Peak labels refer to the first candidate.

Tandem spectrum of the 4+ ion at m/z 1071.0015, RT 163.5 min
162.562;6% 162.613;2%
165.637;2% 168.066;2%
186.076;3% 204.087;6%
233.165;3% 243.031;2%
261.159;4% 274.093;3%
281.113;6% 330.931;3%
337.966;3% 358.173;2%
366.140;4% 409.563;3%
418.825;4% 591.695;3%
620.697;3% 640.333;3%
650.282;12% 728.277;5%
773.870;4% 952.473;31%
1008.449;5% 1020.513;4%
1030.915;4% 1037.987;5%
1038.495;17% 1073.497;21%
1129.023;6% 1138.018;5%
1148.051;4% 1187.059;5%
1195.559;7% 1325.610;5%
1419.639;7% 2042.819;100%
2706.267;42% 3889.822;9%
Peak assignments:
  358.173 b3
  640.333 y6
  952.473 y9
  1037.987 y20++
  1073.497 y21++
  1129.023 y22-NH3++
  1187.059 y23++
  1195.559 y11
  2706.267 y26
Interpretation: NKDLSEEELC(+57.02)LLMGEFVQAAQAGDHTAQGWPNTAYGTTK, probability 60%

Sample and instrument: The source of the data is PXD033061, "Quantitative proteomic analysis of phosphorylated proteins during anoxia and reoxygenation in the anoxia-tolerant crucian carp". Origin (species): Carassius carassius. Recorded for this sample: material: brain; extract: phosphopeptides (TiO2 enrichment). The protease here was trypsin. Data were collected on Q Exactive.